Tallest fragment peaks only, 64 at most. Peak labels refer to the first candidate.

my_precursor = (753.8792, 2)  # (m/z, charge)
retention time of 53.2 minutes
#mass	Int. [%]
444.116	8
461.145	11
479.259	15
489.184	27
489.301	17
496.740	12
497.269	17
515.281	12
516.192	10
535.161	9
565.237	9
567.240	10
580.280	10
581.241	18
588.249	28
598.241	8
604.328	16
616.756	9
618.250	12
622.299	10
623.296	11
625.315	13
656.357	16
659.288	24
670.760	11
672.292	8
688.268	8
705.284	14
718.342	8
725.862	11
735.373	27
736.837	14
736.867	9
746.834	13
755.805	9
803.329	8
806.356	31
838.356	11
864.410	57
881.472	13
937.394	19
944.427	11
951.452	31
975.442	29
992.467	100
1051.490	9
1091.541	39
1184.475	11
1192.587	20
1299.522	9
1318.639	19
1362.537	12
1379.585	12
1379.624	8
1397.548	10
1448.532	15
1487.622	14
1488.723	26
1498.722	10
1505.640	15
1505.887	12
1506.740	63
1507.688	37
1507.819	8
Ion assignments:
ion	m/z
y(9)	992.467
precursor	1506.740
y(8)	864.410
y(10)	1091.541
y(9)-NH3	975.442
y(7)	735.373
y(11)	1192.587
y(13)-H2O	1318.639
b(6)-H2O	497.269
y(5)	489.301
y(6)	604.328
b(6)	515.281
y(9)++	496.740
y(7)-NH3	718.342
Best match: GLGSTVQEMDLTGAK (99%)
Mods: none | Monoisotopic mass: 1505.7396 Da | Backbone bonds with an ion: 7 of 14 | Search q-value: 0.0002

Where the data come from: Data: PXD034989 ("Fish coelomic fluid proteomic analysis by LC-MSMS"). Peptides were produced with trypsin as the protease. Run on timsTOF Pro.